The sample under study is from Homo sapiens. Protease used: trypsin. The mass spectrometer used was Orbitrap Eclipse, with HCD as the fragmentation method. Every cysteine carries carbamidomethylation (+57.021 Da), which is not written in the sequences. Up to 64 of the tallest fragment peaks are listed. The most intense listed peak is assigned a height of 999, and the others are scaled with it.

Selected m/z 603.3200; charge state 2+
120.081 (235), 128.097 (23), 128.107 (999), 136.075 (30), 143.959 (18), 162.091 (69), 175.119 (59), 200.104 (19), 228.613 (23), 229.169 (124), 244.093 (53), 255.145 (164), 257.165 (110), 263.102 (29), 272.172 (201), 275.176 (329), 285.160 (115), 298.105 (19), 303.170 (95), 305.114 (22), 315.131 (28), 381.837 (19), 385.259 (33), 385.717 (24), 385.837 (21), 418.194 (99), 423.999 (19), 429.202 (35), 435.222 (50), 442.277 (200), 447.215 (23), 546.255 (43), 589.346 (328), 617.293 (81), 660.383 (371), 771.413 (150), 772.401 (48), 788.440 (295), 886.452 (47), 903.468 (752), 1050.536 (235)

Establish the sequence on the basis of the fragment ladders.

The 2+ precursor ion, m/z 603.3200, has neutral mass 1204.625 Da.

y series, C-terminal residue first, counted from water plus a proton (19.018):
y1 175.119: +156.101 = R
y2 272.172: +97.053 = P
y3 385.259: +113.087 = L/I
y4 442.277: +57.018 = G
y5 589.346: +147.069 = F
y6 660.383: +71.037 = A
y7 788.440: +128.057 = Q
y8 903.468: +115.028 = D
y9 1050.536: +147.068 = F
Mass difference, last y ion to MH+: 155.10 = L/I with the terminal +42.01

In the b series, reading runs from the N-terminus and begins at a proton (1.007):
b? 303.170: +302.163 = an unassigned stretch
b? 418.194: +115.024 = D
b? 546.255: +128.061 = Q
b? 617.293: +71.038 = A

The match is (ac)-LFDQAFGLPR (calculated mass 1204.624 Da). The mass differences alone cannot distinguish L from I.

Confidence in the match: fairly confident, 85%
Peaks accounted for:
| m/z | ion |
|---|---|
| 120.08 | imm F |
| 128.11 | a1 |
| 175.12 | y1 |
| 200.10 | QA internal |
| 244.09 | DQ internal |
| 255.15 | y2-NH3 |
| 263.10 | FD internal |
| 272.17 | y2 |
| 275.18 | a2 |
| 285.16 | b2-H2O |
| 303.17 | b2 |
| 315.13 | DQA internal |
| 385.26 | y3 |
| 418.19 | b3 |
| 442.28 | y4 |
| 546.26 | b4 |
| 589.35 | y5 |
| 617.29 | b5 |
| 660.38 | y6 |
| 771.41 | y7-NH3 |
| 788.44 | y7 |
| 903.47 | y8 |
| 1050.54 | y9 |